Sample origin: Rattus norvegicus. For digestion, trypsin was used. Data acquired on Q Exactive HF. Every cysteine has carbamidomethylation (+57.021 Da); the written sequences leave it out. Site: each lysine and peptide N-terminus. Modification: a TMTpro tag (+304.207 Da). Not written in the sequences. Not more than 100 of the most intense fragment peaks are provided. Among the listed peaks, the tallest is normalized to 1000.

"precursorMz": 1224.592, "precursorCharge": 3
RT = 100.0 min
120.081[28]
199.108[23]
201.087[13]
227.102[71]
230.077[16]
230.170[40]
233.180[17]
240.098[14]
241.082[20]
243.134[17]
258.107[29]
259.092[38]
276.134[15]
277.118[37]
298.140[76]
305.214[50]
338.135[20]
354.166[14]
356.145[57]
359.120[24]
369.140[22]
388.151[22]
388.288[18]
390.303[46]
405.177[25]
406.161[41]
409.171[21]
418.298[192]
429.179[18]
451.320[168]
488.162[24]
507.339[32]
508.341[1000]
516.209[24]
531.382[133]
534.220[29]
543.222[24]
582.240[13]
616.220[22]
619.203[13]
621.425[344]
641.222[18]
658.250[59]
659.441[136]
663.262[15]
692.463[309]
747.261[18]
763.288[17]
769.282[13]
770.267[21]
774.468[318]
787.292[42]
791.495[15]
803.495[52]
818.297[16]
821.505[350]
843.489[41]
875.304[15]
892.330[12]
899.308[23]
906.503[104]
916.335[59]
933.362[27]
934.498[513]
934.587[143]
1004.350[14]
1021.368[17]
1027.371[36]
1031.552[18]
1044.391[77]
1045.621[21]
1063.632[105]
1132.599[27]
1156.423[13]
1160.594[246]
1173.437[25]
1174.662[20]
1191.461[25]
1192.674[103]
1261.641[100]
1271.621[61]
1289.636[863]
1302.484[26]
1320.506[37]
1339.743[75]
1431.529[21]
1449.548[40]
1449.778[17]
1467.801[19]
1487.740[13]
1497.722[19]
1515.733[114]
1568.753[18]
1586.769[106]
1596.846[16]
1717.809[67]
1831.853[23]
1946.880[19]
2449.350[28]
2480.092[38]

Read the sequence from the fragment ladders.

For precursor m/z 1224.592 and charge 3+: neutral mass 3670.754 Da.

With water plus a proton (19.018) as the starting point, the y ladder from the C-terminus reads:
y1 451.320: +432.302 = K(+304.21)
y2 508.341: +57.021 = G
y3 621.425: +113.084 = L/I
y4 692.463: +71.038 = A
y5 821.505: +129.042 = E
y6 934.587: +113.082 = L/I
y7 1063.632: +129.045 = E
y8 1192.674: +129.042 = E
y9 1339.743: +147.069 = F
y10 1467.801: +128.058 = Q
y11 1596.846: +129.045 = E
Spacing between the final y ion and MH+: 2074.92 = a gap of unknown composition

Series: b; read from: N-terminus; start: a proton (1.007):
b1 418.298: +417.291 = L/I with the terminal +304.21
b2 531.382: +113.084 = L/I
b3 659.441: +128.059 = Q
b4 774.468: +115.027 = D
b5 934.498: +160.030 = C(+57.02)
b6 1031.552: +97.054 = P
b7 1160.594: +129.042 = E
b8 1289.636: +129.042 = E
b10 1515.733: +226.097 = a gap, perhaps E + P
b11 1586.769: +71.036 = A
b12 1717.809: +131.040 = M
b13 1831.853: +114.044 = N
b14 1946.880: +115.027 = D
b? 2480.092: +533.212 = a gap of unknown composition

Between the cleavages of b 1946.880 and y 1596.846, by the precursor mass: 129.04 = E

The steps fix LLQDCPEE<gap 226.097>AMNDEEQFEELEALGK, where a mass stands for residues that they leave open. Each L may be isoleucine.

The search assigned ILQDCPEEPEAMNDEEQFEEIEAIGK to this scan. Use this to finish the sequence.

226.097 = PE (calculated 226.095)
The peptide's calculated mass is 3670.752 Da.

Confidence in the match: confident, 99%
Annotation:
451.320 y1
508.341 y2
621.425 y3
692.463 y4
821.505 y5
934.587 y6
1063.632 y7
1192.674 y8
1339.743 y9
1467.801 y10
1596.846 y11
418.298 b1
531.382 b2
659.441 b3
774.468 b4
934.498 b5
1031.552 b6
1160.594 b7
1289.636 b8
1515.733 b10
1586.769 b11
1717.809 b12
1831.853 b13
1946.880 b14
2480.092 b18
803.495 y5-H2O
1045.621 y7-H2O
1174.662 y8-H2O
1449.778 y10-H2O
1271.621 b8-H2O
1497.722 b10-H2O
1568.753 b11-H2O
390.303 a1
906.503 a5
1132.599 a7
1261.641 a8
1487.740 a10
199.108 int. PE-CO
201.087 int. EA
227.102 int. PE
230.077 int. ND
240.098 int. EQ-H2O
241.082 int. EE-H2O
243.134 int. EI
258.107 int. EQ
259.092 int. EE
276.134 int. QF
277.118 int. FE
298.140 int. PEA
338.135 int. PEE-H2O
356.145 int. PEE
359.120 int. NDE
388.151 int. FEE-H2O
405.177 int. EQF
406.161 int. FEE
429.179 int. PEAM
488.162 int. NDEE
534.220 int. EEQF
543.222 int. PEAMN
582.240 int. PEEPE
658.250 int. PEAMND
120.081 immonium F
305.214 intact tag